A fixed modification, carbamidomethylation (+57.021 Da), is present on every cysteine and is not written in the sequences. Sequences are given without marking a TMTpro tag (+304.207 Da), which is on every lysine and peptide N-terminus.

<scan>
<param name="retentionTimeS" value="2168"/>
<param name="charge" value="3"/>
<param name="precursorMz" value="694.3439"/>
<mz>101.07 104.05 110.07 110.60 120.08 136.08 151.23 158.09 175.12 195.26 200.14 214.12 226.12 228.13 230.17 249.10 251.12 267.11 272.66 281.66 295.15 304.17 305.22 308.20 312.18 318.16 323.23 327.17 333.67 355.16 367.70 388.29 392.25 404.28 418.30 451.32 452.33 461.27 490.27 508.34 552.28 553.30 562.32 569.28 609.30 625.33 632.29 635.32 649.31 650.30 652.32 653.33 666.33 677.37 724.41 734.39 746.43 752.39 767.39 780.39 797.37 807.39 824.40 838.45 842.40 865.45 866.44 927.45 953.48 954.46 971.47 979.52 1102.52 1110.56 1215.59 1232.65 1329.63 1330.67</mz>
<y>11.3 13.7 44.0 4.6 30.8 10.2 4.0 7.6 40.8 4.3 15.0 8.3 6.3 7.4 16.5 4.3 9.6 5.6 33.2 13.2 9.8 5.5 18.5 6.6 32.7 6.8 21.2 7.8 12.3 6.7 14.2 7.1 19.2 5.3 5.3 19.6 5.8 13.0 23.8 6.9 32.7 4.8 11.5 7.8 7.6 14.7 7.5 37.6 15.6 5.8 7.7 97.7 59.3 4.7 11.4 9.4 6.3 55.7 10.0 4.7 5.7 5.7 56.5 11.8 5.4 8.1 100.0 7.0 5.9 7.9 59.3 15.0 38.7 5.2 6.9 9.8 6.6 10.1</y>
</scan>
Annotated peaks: y1 +R 175.12 | y2 +H 312.18 | y4 +QE 569.28 | y5 +P 666.33 | y5 2+ 333.67 | y6 +T 767.39 | y7 +G 824.40 | y8 +F 971.47 | y9 +M 1102.52 | y10 +I 1215.59 | y11 +N 1329.63 | b1 +S 392.25 | b2 +C 552.28 | b3 +T 653.33 | b4 +V 752.39 | b5 +N 866.44 | b6 +I 979.52 | b7 +M 1110.56 | y1-NH3 158.09 | y2-NH3 295.15 | y5-NH3 649.31 | y7-NH3 807.39 | b3-H2O 635.32 | b4-H2O 734.39 | a3 625.33 | a4 724.41 | a5 838.45 | internal NI-CO 200.14 | internal VN 214.12 | internal PQ 226.12 | internal NI 228.13 | internal EH-H2O 249.10 | internal EH 267.11 | internal TPQ 327.17 | internal PQE 355.16 | Q immonium 101.07 | M immonium 104.05 | H immonium 110.07 | F immonium 120.08 | intact tag 305.22
Peptide matches:
1. SCTVNIMFGTPQEHR, probable
Calculated monoisotopic mass: 2080.0155 Da; Precursor error: -2.7 ppm; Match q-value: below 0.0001; Neutral mass: 2080.010 Da; Stretches of unproven order: Q12-E13

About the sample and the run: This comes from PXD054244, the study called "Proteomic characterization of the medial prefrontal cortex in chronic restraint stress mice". Species: Mus musculus. Sample conditions: material: medial prefrontal cortex. Digest: trypsin. Acquired on Orbitrap Fusion Lumos.